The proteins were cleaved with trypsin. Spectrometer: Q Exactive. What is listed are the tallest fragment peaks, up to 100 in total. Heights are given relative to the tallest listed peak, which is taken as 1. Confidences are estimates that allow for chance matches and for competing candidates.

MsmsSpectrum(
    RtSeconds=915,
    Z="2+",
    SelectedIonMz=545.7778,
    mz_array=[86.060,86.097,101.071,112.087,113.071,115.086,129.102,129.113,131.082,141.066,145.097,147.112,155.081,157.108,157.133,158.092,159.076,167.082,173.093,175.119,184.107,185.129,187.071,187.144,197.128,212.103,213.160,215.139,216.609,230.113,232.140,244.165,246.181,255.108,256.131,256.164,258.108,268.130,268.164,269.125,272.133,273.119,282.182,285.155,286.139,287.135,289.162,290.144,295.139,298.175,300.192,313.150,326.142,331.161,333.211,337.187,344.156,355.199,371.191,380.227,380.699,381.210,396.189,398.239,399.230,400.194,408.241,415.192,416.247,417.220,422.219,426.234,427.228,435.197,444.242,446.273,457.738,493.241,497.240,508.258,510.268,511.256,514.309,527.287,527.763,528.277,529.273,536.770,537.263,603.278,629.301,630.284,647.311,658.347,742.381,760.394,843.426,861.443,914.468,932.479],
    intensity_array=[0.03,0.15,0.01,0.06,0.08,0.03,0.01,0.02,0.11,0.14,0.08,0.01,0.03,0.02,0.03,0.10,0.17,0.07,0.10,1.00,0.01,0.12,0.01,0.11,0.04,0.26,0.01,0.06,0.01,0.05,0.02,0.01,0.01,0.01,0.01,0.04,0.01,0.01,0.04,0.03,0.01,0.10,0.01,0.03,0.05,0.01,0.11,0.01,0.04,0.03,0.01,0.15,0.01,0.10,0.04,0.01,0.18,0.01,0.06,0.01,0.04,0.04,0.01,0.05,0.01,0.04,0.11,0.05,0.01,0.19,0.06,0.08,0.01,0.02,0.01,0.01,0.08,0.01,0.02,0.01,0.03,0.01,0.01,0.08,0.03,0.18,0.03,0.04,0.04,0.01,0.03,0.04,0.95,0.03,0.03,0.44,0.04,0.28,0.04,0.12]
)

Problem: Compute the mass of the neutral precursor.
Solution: With 1.00728 as the proton mass, (m/z − 1.00728) × 2 = 1089.541 Da.

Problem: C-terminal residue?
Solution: Residue: arginine (R).

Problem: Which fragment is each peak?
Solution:
mz,ion
175.119,y(1) +R
232.140,y(2) +G
289.162,y(3) +G
417.220,y(4) +Q
647.311,y(6) +TE
760.394,y(7) +L
380.699,y(7)²⁺
861.443,y(8) +T
932.479,y(9) +A
159.076,b(2) +GT
230.113,b(3) +A
331.161,b(4) +T
444.242,b(5) +L
157.108,y(1)-H2O
158.092,y(1)-NH3
272.133,y(3)-NH3
400.194,y(4)-NH3
629.301,y(6)-H2O
630.284,y(6)-NH3
742.381,y(7)-H2O
843.426,y(8)-H2O
422.219,y(8)-H2O²⁺
914.468,y(9)-H2O
457.738,y(9)-H2O²⁺
508.258,y(10)-H2O²⁺
141.066,b(2)-H2O
212.103,b(3)-H2O
313.150,b(4)-H2O
426.234,b(5)-H2O
131.082,a(2)
416.247,a(5)
536.770,precursor-H2O²⁺
537.263,precursor-NH3²⁺
145.097,int. TA-CO
155.081,int. TA-H2O
173.093,int. TA
187.144,int. TL-CO
197.128,int. TL-H2O
215.139,int. TL
258.108,int. EQ
86.097,imm. L/I
101.071,imm. Q
112.087,imm. R-NH3
129.113,imm. R

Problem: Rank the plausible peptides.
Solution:
- GTATLTEQGGR | near certain, 99%

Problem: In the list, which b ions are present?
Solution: b2, b3, b4 and b5.

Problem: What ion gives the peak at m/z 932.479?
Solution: m/z 932.479 = y(9); the last 9 residues (ATLTEQGGR), charge 1+.